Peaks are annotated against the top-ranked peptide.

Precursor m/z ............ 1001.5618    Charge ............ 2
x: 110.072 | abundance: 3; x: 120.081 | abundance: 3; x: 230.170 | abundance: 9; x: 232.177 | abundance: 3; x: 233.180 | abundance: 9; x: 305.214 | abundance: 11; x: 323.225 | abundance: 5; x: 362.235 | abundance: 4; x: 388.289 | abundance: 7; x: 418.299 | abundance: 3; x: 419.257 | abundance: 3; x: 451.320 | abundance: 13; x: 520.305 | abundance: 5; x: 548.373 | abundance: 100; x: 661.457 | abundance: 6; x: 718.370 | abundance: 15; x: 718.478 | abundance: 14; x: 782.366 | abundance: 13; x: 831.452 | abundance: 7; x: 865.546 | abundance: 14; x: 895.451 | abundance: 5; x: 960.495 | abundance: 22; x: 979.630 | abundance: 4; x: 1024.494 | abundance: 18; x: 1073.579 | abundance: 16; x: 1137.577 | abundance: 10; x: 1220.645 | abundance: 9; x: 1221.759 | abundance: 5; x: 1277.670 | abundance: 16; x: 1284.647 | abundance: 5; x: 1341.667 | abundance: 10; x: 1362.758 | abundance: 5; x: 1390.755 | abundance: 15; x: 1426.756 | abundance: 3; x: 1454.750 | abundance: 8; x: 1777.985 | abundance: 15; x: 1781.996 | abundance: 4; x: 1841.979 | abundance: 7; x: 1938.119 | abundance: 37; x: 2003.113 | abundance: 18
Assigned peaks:
120.081: imm. F
305.214: whole tag
362.235: b1
419.257: b2
451.320: y1
520.305: b3
548.373: y2
661.457: y3
718.370: b5-CH4SO
718.478: y4
782.366: b5
831.452: b6-CH4SO
865.546: y5
895.451: b6
960.495: b7-CH4SO
1024.494: b7
1073.579: b8-CH4SO
1137.577: b8
1220.645: b9-CH4SO
1277.670: b10-CH4SO
1284.647: b9
1341.667: b10
1390.755: b11-CH4SO
1426.756: a11
1454.750: b11
Proposed sequence: (tmtpro)-GGTM(ox)DLEIFGLPK(tmtpro) 0.99
Chemical formula: C78[13C]14H150N16[15N]4O26S
Theoretical neutral mass: 2001.1102 Da
Precursor error: -0.6 ppm
Explained intensity: 72%
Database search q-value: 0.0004

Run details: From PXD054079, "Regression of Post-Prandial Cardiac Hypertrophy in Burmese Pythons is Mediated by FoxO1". The sample was obtained from Python bivittatus. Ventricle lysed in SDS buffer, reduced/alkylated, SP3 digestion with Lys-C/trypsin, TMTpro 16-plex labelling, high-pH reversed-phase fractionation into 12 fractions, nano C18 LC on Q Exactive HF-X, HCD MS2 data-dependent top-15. Proteolysis was carried out with trypsin. The measurements were made on Q Exactive HF-X. The peak lists were processed by MaxQuant, which moves fragments of known charge to their 1+ m/z.